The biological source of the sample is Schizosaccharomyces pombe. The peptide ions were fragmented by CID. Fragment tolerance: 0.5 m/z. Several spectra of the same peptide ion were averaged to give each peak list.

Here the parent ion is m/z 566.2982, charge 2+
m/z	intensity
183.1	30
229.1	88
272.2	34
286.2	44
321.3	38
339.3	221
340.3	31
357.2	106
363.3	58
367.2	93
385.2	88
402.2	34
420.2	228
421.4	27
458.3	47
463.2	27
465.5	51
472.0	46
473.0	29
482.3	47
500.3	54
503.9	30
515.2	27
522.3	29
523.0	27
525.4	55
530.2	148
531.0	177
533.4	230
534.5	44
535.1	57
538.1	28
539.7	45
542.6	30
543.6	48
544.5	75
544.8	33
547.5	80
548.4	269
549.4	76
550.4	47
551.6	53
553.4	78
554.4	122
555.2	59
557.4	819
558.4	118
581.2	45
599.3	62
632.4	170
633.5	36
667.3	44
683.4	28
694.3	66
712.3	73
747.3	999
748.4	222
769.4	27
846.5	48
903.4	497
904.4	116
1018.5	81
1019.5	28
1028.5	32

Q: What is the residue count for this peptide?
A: 11 residues.

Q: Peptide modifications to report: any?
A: No.

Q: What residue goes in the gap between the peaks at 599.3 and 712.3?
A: The spacing comes out at 113.0. That corresponds to leucine or isoleucine (L/I), residue mass 113.1.

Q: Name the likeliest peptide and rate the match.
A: LDGVDVLGSEK
Est. probability: 99%

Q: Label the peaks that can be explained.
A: {"b2": 229.1, "b3": 286.2, "a4": 357.2, "y3": 363.3, "b4-H2O": 367.2, "b4": 385.2, "y4-H2O": 402.2, "y4": 420.2, "y4 isotope": 421.4, "b5-H2O": 482.3, "b5": 500.3, "y5-H2O": 515.2, "y5": 533.4, "y5 isotope": 534.5, "parent-H2O++": 557.4, "b6-H2O": 581.2, "b6": 599.3, "y6": 632.4, "y6 isotope": 633.5, "b7-H2O": 694.3, "b7": 712.3, "y7": 747.3, "y7 isotope": 748.4, "b8": 769.4, "y8": 846.5, "y9": 903.4, "y9 isotope": 904.4, "y10": 1018.5, "y10 isotope": 1019.5}

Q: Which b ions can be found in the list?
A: b2, b3, b4, b5, b6, b7 and b8.

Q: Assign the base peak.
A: m/z 747.3 is identified as y7, representing the last 7 residues (DVLGSEK), charge 1+.

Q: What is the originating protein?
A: BAG family molecular chaperone regulator 1A (bag101, O60125), residues 157 to 167.